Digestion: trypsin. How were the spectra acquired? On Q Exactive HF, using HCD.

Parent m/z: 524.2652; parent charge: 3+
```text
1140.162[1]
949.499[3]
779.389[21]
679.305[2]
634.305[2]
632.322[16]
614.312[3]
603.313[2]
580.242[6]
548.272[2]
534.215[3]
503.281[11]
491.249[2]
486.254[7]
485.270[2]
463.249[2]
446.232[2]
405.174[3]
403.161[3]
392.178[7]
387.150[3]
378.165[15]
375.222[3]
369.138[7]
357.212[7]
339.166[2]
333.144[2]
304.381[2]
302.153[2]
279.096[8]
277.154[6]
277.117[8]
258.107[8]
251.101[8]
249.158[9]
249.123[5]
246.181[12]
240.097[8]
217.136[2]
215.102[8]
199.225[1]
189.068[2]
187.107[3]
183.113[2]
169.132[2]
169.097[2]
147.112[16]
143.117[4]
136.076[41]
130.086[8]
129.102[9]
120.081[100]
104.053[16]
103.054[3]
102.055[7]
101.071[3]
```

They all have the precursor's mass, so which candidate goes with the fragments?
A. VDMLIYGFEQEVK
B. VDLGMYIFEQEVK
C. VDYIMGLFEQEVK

Best fit: C
The number of matched b and y ions is 7 for A, 8 for B and 11 for C.

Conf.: 99%
Interpreted peaks:
- 147.112: y1
- 246.181: y2
- 375.222: y3
- 503.281: y4
- 632.322: y5
- 779.389: y6
- 949.499: y8
- 215.102: b2
- 378.165: b3
- 491.249: b4
- 679.305: b6
- 129.102: y1-H2O
- 130.086: y1-NH3
- 357.212: y3-H2O
- 485.270: y4-H2O
- 486.254: y4-NH3
- 614.312: y5-H2O
- 187.107: a2
- 189.068: int. MG
- 240.097: int. EQ-H2O
- 249.123: int. FE-CO
- 249.158: int. YI-CO
- 251.101: int. DY-CO
- 258.107: int. EQ
- 277.117: int. FE
- 277.154: int. YI
- 279.096: int. DY
- 302.153: int. IMG
- 369.138: int. EQE-H2O
- 387.150: int. EQE
- 392.178: int. DYI
- 405.174: int. FEQ
- 534.215: int. FEQE
- 101.071: Q immonium
- 102.055: E immonium
- 104.053: M immonium
- 120.081: F immonium
- 136.076: Y immonium